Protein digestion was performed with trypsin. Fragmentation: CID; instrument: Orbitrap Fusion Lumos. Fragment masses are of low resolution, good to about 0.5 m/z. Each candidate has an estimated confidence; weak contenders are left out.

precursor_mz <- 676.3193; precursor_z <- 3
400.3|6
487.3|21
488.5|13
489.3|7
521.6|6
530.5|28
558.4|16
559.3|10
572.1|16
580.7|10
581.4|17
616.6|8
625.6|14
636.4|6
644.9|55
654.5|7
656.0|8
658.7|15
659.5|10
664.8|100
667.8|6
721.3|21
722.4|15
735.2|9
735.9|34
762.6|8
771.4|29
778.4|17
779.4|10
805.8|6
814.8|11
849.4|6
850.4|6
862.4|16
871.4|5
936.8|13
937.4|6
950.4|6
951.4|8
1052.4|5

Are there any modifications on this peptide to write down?
Yes: a TMT 6/10/11-plex tag on the N-terminus.

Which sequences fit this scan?
[TMT6plex]-STMDNPTTTQYASLMH (prob. 99%)

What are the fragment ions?
487.3: y4, 558.4: y5, 721.3: y6, 849.4: y7, 950.4: y8, 625.6: y11++, 778.4: b5, 735.2: b11++, 814.8: b13++, 936.8: b15++, 530.5: b8-H2O++, 644.9: b10-H2O++, 636.4: a4, 779.4: b5 isotope

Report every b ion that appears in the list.
b5, b11, b13 and b15.

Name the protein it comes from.
Dynein light chain roadblock-type 1 (DYNLRB1, Q9NP97), residues 32 to 47.

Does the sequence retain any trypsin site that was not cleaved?
No, none.